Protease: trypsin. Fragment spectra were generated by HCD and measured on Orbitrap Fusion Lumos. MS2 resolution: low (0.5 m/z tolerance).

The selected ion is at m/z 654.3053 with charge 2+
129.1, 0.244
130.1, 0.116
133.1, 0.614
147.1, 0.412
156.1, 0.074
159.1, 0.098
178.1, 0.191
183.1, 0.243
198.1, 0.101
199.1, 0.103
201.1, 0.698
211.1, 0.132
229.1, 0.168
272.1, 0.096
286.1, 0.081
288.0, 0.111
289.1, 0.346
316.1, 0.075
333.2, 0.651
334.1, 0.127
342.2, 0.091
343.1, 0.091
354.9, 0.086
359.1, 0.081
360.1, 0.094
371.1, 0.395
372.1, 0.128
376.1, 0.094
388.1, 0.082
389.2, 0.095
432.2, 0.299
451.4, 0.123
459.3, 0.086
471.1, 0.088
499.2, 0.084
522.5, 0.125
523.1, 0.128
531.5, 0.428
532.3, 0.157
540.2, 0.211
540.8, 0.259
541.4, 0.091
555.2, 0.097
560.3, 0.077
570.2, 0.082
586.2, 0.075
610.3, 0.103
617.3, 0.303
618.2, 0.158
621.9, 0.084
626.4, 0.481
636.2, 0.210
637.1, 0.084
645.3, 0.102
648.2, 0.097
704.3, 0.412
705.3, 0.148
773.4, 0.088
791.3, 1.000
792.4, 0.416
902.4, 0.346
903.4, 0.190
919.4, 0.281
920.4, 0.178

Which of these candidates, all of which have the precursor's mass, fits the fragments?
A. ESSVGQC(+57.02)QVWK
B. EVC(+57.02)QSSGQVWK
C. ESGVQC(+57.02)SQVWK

B, namely EVC(+57.02)QSSGQVWK.

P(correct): 99%
Peak annotations:
y1-H2O 129.1
y1 147.1
imm W 159.1
a2 201.1
b2-H2O 211.1
b2 229.1
y2-NH3 316.1
y2 333.2
b3-H2O 371.1
b3-H2O 13C 372.1
b3 389.2
y3 432.2
b4-H2O 499.2
y4 560.3
b5-H2O 586.2
y5 617.3
y5 13C 618.2
p-H2O++ 645.3
y6 704.3
y6 13C 705.3
y7 791.3
y7 13C 792.4
y8-NH3 902.4
y8-NH3 13C 903.4
y8 919.4
y8 13C 920.4